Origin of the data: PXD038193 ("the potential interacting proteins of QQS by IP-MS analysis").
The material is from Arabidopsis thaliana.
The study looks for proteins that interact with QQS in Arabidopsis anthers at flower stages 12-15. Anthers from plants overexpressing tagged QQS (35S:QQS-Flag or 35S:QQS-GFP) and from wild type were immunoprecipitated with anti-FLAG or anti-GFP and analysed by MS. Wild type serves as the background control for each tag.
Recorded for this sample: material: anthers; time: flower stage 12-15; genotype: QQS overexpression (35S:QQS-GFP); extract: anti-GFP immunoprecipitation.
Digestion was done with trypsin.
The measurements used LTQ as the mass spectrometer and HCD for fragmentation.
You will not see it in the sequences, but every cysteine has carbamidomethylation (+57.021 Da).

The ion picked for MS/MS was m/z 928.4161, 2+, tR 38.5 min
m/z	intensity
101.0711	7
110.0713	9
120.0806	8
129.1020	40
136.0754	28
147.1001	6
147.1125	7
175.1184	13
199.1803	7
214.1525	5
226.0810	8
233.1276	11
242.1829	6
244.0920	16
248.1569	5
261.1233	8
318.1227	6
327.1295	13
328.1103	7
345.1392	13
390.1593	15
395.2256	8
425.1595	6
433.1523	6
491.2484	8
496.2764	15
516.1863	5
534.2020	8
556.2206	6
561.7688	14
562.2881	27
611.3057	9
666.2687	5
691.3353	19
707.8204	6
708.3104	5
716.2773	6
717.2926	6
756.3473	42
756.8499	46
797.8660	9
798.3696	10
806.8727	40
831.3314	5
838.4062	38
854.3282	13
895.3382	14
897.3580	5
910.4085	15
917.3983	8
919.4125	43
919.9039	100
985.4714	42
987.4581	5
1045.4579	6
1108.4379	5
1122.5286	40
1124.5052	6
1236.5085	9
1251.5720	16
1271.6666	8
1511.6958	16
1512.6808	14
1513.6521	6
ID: QDTPYEHFFEATNTR
Match confidence: 99%
Modified residues: none | Calculated mass: 1854.8173 Da | Mass error: +0.2 ppm | Bonds covered: 10 of 14 | Source protein: T19F6.7 protein (T19F6.7, O22978) | Organism: Arabidopsis thaliana | Observed mass: 1854.818 Da | Residues the ladder does not order: Q1-D2, A11-T14
Peaks accounted for:
101.0711	7	a1+
110.0713	9	immonium H
120.0806	8	immonium F
129.1020	40	none
136.0754	28	immonium Y
147.1001	6	none
147.1125	7	none
175.1184	13	y1+
199.1803	7	none
214.1525	5	none
226.0810	8	b2-H2O+
233.1276	11	int PY-CO
242.1829	6	none
244.0920	16	b2+
248.1569	5	none
261.1233	8	int PY
318.1227	6	none
327.1295	13	b3-H2O+
328.1103	7	b3-NH3+
345.1392	13	b3+
390.1593	15	none
395.2256	8	none
425.1595	6	none
433.1523	6	none
491.2484	8	none
496.2764	15	none
516.1863	5	none
534.2020	8	none
556.2206	6	none
561.7688	14	y9++
562.2881	27	y5+
611.3057	9	none
666.2687	5	none
691.3353	19	y6+
707.8204	6	y11++
708.3104	5	none
716.2773	6	none
717.2926	6	none
756.3473	42	y12++
756.8499	46	y12++ 13C
797.8660	9	y13-H2O++
798.3696	10	y13-H2O++ 13C
806.8727	40	y13++
831.3314	5	none
838.4062	38	y7+
854.3282	13	b7-NH3+
895.3382	14	none
897.3580	5	none
910.4085	15	none
917.3983	8	none
919.4125	43	precursor-H2O++
919.9039	100	precursor-NH3++
985.4714	42	y8+
987.4581	5	none
1045.4579	6	none
1108.4379	5	none
1122.5286	40	y9+
1124.5052	6	none
1236.5085	9	none
1251.5720	16	y10+
1271.6666	8	none
1511.6958	16	y12+
1512.6808	14	none
1513.6521	6	none